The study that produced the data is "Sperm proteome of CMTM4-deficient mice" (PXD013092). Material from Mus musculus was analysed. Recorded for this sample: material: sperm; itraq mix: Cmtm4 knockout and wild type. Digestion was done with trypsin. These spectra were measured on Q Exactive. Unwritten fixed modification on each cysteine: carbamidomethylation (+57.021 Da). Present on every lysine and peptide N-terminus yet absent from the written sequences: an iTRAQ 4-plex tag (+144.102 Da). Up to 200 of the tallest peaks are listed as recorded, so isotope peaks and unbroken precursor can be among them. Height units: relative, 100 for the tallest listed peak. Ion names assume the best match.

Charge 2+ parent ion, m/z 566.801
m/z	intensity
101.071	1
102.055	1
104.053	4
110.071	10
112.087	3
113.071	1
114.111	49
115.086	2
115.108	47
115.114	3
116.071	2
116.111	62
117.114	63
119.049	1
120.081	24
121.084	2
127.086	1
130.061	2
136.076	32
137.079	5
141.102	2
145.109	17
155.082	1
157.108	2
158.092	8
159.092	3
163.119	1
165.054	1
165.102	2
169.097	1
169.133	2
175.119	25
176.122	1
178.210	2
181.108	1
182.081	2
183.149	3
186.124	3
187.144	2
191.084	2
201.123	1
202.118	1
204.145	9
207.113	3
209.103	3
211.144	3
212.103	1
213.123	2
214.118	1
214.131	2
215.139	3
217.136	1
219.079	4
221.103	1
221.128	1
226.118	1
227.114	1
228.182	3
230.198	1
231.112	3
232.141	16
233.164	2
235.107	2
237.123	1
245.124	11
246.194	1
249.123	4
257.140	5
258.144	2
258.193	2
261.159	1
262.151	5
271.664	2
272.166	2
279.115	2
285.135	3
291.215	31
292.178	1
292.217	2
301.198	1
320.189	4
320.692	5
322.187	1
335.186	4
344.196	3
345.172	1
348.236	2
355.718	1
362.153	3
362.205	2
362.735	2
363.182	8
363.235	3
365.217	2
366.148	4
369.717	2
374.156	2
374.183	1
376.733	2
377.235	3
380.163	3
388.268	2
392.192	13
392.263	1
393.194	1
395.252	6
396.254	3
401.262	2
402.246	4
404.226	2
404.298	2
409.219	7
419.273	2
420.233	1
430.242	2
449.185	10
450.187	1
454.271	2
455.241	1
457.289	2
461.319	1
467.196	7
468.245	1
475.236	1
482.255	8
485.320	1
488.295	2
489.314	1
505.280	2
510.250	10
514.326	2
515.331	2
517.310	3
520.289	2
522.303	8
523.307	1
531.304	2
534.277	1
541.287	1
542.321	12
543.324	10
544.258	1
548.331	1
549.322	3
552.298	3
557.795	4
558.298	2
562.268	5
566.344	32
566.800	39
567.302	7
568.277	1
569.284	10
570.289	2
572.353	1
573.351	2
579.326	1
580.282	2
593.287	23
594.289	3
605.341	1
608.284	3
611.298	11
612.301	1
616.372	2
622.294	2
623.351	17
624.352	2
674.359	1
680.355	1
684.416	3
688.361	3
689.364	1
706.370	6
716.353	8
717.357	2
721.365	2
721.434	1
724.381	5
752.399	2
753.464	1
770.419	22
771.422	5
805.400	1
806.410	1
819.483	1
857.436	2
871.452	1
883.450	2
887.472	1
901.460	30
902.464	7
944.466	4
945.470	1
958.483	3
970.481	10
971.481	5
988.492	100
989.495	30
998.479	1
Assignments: 175.119 [y(1)] | 262.151 [y(2)] | 409.219 [y(3)] | 522.303 [y(4)] | 623.351 [y(5)] | 770.419 [y(6)] | 901.460 [y(7)] | 232.141 [b(1)] | 363.182 [b(2)] | 510.250 [b(3)] | 611.298 [b(4)] | 724.381 [b(5)] | 871.452 [b(6)] | 958.483 [b(7)] | 157.108 [y(1)-H2O] | 158.092 [y(1)-NH3] | 245.124 [y(2)-NH3] | 392.192 [y(3)-NH3] | 505.280 [y(4)-NH3] | 605.341 [y(5)-H2O] | 883.450 [y(7)-H2O] | 345.172 [b(2)-H2O] | 593.287 [b(4)-H2O] | 706.370 [b(5)-H2O] | 204.145 [a(1)] | 335.186 [a(2)] | 482.255 [a(3)] | 557.795 [parent-H2O²⁺] | 566.800 [parent²⁺] | 187.144 [internal TI-CO] | 207.113 [internal FS-CO] | 215.139 [internal TI] | 221.128 [internal FT-CO] | 231.112 [internal FT-H2O] | 233.164 [internal IF-CO] | 235.107 [internal FS] | 249.123 [internal FT] | 261.159 [internal IF] | 279.115 [internal MF] | 344.196 [internal FTI-H2O] | 362.153 [internal MFT-H2O] | 362.205 [internal FTI] | 380.163 [internal MFT] | 104.053 [imm(M)] | 112.087 [imm(R-NH3)] | 120.081 [imm(F)] | 145.109 [tag ion] | 114.111 [tag reporter] | 115.108 [tag reporter] | 115.114 [tag reporter] | 116.111 [tag reporter] | 117.114 [tag reporter] | 121.084 [imm(F) isotope] | 176.122 [y(1) isotope] | 393.194 [y(3)-NH3 isotope] | 523.307 [y(4) isotope] | 558.298 [parent-H2O²⁺ isotope] | 567.302 [parent²⁺ isotope] | 594.289 [b(4)-H2O isotope] | 612.301 [b(4) isotope] | 624.352 [y(5) isotope] | 771.422 [y(6) isotope] | 902.464 [y(7) isotope]
ID: SMFTIFSR
Certainty: very strong, 99%
Modified residues: only the fixed ones
Formula: C49[13C]3H81N12[15N]O13S
Theoretical neutral mass: 1131.5869 Da
Explained intensity: 54%
Cleavages seen: 7 of 7
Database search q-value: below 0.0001
Observed mass: 1131.587 Da
Stretches of unproven order: none